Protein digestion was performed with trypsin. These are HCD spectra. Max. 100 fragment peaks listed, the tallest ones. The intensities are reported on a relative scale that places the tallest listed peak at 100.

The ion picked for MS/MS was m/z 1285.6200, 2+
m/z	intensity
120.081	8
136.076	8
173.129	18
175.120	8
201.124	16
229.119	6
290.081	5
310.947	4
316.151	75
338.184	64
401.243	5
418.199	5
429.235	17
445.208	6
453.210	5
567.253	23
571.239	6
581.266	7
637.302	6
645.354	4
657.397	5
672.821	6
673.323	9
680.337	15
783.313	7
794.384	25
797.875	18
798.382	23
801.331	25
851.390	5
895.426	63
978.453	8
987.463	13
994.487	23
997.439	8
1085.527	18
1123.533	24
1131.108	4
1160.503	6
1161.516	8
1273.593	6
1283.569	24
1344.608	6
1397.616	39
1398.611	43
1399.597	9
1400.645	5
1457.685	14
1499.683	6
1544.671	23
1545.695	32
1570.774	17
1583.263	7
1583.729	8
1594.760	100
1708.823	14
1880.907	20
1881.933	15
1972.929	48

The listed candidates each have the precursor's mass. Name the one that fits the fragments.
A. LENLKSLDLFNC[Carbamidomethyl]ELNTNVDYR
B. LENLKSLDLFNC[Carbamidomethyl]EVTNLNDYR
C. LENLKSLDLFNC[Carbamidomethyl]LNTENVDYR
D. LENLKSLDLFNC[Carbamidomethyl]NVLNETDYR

Option B. A count of matched b and y ions gives 9 for A, 13 for B, 8 for C and 8 for D.

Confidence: 0.90
Peak assignments:
immonium F 120.08
immonium Y 136.08
y1 175.12
SLD internal 316.15
y2 338.18
SLDL internal 429.24
y3 453.21
y4 567.25
y5 680.34
y6 794.38
y7 895.43
y16-17^2+ 978.45
y8 994.49
y9 1123.53
y10 1283.57
y11 1397.62
y11 isotope 1398.61
y12 1544.67
y16 1972.93